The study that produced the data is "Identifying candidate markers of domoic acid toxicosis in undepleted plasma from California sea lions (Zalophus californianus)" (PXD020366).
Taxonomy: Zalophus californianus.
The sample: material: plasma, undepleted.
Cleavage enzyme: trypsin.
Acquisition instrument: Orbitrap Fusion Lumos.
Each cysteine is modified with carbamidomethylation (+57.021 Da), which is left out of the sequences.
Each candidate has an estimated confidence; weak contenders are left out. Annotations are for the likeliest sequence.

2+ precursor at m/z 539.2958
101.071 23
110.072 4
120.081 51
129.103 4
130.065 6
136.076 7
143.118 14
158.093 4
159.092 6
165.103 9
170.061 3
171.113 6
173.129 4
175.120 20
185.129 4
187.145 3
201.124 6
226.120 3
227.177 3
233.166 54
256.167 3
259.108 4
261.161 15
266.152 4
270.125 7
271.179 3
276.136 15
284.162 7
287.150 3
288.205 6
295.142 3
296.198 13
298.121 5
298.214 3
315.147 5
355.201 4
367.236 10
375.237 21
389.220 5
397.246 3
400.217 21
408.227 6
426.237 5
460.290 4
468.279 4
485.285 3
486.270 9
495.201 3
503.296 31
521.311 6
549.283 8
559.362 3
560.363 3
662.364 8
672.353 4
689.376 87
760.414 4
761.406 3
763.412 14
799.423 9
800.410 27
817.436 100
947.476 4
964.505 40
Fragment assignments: 175.120 [y1 +R] | 288.205 [y2 +L] | 375.237 [y3 +S] | 503.296 [y4 +Q] | 689.376 [y5 +W] | 817.436 [y6 +Q] | 964.505 [y7 +F] | 261.161 [b2 +IF] | 389.220 [b3 +Q] | 158.093 [y1-NH3] | 271.179 [y2-NH3] | 485.285 [y4-H2O] | 486.270 [y4-NH3] | 672.353 [y5-NH3] | 799.423 [y6-H2O] | 800.410 [y6-NH3] | 400.217 [y6-H2O++] | 947.476 [y7-NH3] | 233.166 [a2] | 173.129 [int(SL-CO)] | 201.124 [int(SL)] | 276.136 [int(FQ)] | 287.150 [int(QW-CO)] | 315.147 [int(QW)] | 101.071 [immonium Q] | 120.081 [immonium F] | 159.092 [immonium W]
Assignment: IFQWQSLR
Certainty: 99%
Could also be: none in contention
Mods: none
Elemental formula: C51H76N14O12
Calculated mass: 1076.5767 Da
Bonds covered: 7 of 7
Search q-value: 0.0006
Protein match: Pregnancy zone protein-like isoform X1 (LOC113922136, A0A6J2D000)
Location: 172-179
Protein's organism: Zalophus californianus
Observed mass: 1076.577 Da